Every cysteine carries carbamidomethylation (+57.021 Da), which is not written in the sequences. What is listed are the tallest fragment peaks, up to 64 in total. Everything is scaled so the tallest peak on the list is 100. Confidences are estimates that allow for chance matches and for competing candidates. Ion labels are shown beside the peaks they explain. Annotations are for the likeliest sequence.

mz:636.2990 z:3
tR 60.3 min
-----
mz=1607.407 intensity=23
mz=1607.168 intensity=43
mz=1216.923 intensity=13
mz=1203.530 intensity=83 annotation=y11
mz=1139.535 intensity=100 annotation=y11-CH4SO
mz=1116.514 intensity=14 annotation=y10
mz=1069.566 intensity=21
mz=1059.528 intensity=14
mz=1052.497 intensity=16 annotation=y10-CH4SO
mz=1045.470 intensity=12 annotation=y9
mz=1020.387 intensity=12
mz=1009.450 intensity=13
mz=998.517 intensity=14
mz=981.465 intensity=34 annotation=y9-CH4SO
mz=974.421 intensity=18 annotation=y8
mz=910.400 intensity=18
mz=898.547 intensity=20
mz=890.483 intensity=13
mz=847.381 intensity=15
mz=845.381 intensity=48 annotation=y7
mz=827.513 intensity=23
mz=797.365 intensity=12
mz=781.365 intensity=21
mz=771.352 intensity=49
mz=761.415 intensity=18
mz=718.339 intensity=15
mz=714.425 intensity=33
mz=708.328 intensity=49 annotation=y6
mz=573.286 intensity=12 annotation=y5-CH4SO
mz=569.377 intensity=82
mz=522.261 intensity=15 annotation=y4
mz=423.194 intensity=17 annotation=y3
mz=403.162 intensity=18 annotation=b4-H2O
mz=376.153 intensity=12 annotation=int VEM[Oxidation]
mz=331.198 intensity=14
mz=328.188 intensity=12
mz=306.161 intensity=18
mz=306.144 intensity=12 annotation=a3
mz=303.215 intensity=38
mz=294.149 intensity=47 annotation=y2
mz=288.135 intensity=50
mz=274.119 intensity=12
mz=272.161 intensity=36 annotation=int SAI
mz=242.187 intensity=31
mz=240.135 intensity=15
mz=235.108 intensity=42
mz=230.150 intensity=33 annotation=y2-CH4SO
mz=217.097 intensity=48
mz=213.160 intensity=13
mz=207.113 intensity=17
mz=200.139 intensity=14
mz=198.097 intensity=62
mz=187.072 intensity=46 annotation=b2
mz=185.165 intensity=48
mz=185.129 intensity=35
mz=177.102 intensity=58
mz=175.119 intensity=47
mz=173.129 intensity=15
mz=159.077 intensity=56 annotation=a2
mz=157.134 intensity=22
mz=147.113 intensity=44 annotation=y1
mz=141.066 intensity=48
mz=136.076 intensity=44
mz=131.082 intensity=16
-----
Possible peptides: {"ADFSAIVSAAEHADVEM[Oxidation]K": "firm, 99%"}
PTMs: oxidation on M17; Formula: C81H127N21O30S; Calculated monoisotopic mass: 1905.8778 Da; Matched intensity: 38%; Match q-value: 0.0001; Protein: Putative arf gtpase-activating protein (A0A3Q0KTV1); Position in protein: 229-246; Protein's organism: Schistosoma mansoni; Observed mass: 1905.875 Da; Residues whose order the peaks leave open: A1-D2, F3-V7, A13-D14

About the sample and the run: The biological source of the sample is Schistosoma mansoni. Sample details: material: esophageal fragment; time: adult, 45 days after mouse infection. Digestion was done with trypsin.